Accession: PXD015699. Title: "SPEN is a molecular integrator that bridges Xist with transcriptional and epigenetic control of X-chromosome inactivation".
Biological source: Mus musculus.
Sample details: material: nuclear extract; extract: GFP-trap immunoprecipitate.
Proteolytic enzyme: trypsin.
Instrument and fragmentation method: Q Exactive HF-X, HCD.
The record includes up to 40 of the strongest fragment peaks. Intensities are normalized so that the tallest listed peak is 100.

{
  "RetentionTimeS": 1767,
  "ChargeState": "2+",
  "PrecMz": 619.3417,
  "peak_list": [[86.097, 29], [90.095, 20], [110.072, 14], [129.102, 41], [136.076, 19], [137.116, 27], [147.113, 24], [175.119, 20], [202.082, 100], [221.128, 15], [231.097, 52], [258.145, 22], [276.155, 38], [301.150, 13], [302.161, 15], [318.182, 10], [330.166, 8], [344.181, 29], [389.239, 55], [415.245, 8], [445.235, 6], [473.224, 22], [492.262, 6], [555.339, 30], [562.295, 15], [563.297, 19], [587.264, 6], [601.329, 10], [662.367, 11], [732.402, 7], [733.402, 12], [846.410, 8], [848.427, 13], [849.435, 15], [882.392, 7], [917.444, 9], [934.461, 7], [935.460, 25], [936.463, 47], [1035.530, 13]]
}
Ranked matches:
- K[Label:13C(6)15N(2)]ALAAGGYDVEK[Label:13C(6)15N(2)], 50%
- ADRHPVTALEK selected as M+1, 5%
Another sequence also explains some of the peaks.
Explained peaks (best match):
| m/z | ion |
|---|---|
| 846.41 | y8 |
| 917.44 | y9 |
| 137.12 | y1-H2O |
| 86.10 | imm L/I |
| 136.08 | imm Y |